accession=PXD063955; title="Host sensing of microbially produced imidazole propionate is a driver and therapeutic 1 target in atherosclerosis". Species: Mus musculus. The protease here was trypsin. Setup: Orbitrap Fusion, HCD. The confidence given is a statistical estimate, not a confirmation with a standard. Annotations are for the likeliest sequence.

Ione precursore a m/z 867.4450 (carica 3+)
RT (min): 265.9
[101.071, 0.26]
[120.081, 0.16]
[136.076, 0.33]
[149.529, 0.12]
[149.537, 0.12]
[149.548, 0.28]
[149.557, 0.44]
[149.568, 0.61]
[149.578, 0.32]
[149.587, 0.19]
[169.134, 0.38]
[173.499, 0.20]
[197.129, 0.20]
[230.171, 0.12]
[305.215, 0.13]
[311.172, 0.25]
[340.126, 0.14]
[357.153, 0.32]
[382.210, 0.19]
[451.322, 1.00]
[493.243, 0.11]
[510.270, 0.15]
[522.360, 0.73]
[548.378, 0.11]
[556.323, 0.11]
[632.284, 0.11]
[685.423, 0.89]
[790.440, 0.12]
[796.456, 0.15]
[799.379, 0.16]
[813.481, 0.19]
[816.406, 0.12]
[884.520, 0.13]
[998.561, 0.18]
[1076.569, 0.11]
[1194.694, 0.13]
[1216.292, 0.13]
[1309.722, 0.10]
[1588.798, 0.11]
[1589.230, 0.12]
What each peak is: y1 451.322 | y3 685.423 | y2 522.360 | internal PV-CO 169.134 | immonium Y 136.076 | b3 357.153 | immonium Q 101.071 | internal PVN 311.172 | internal PV 197.129 | internal PVNA 382.210 | y4 813.481 | y6 998.561 | immonium F 120.081 | b7-NH3 799.379 | y4-NH3 796.456 | internal PVNAQ 510.270 | b3-NH3 340.126 | intact tag 305.215 | y5 884.520 | y8 1194.694 | b7 816.406 | b5 632.284 | y9 1309.722
Interpretation: NNQFQALLQYADPVNAQYAK[TMTpro] 0.90
Mods: a TMTpro tag on K20 | Molecular formula: C111[13C]7H179N29[15N]2O35 | Calculated monoisotopic mass: 2599.3355 Da | Cleavages seen: 11 of 19 | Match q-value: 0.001 | Organism: Mus musculus | Observed mass: 2599.313 Da | Residues the ladder does not order: N1-Q3, F4-Q5, A6-L7, L8-A11, P13-V14